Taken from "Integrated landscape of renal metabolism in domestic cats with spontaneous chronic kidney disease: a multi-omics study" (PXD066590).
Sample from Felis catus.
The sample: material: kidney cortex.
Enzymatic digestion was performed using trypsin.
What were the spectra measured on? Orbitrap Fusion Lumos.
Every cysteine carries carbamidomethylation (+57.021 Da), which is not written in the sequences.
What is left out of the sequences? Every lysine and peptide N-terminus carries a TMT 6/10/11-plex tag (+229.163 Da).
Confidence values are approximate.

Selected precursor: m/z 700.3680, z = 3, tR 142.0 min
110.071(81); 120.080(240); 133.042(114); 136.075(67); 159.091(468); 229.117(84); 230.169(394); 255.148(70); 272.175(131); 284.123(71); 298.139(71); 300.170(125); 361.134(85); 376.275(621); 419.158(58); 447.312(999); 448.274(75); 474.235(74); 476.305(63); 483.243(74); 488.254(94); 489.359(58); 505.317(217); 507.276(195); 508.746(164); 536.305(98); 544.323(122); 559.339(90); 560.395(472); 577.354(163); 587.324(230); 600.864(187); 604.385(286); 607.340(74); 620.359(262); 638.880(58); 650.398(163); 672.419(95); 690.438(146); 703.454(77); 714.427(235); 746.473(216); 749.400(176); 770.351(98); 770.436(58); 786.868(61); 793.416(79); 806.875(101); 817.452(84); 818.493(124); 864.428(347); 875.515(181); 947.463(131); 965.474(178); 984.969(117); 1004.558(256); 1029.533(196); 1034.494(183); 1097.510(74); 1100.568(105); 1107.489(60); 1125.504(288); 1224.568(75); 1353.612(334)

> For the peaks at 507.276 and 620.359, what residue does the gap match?
That is a gap of 113.083, so it matches leucine or isoleucine (L/I) (residue mass 113.084).

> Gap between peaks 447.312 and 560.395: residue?
The step is 113.083; leucine or isoleucine (L/I) has residue mass 113.084 and matches it.

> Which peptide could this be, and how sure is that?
{"NYLEDTCVEWLAK": "firm"}

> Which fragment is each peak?
mz,ion
133.04,Imm-C(cam)
136.08,Imm-Y
159.09,Imm-W
229.12,internal VE
230.17,cleaved tag
272.18,internal WL-CO
300.17,internal WL
376.28,y1
447.31,y2
507.28,b2
560.40,y3
620.36,b3
746.47,y4
749.40,b4
864.43,b5
875.52,y5
947.46,b6-H2O
965.47,b6
1097.51,a7
1107.49,b7-H2O
1125.50,b7
1224.57,b8
1353.61,b9

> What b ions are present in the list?
b2, b3, b4, b5, b6, b7, b8 and b9.

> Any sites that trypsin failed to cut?
No site was missed.